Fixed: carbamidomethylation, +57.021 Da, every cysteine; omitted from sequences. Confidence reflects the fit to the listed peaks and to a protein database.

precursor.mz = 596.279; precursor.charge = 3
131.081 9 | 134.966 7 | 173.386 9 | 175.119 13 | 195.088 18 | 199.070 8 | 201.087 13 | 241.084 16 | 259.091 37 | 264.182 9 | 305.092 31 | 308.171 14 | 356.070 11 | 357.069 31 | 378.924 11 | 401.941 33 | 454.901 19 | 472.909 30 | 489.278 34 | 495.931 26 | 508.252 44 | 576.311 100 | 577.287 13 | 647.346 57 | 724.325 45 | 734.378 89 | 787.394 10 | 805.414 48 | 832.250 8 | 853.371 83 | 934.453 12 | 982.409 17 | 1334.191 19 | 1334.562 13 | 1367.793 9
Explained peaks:
y1: 175.119
y4: 489.278
y5: 576.311
y6: 647.346
y7: 734.378
y8: 805.414
y9: 934.453
b2: 195.088
b3: 308.171
b5: 508.252
b7: 724.325
b8: 853.371
b9: 982.409
int AE: 201.087
int EE-H2O: 241.084
int EE: 259.091
Proposed peptide: HGIAESEEEASASSNLR
Reliability: near certain, 99%
Modifications: none
Molecular formula: C71H115N23O31
Theoretical neutral mass: 1785.8129 Da
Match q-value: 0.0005
Neutral mass: 1785.815 Da
Order not shown by the fragments: H1-G2, A4-E5, S6-E7, S14-L16

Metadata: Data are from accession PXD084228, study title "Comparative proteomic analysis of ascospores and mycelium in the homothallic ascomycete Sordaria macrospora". Origin (species): Sordaria macrospora. The sample: genotype: wild type; medium: SWG medium. enzyme=trypsin. Measured on Q Exactive HF (HCD).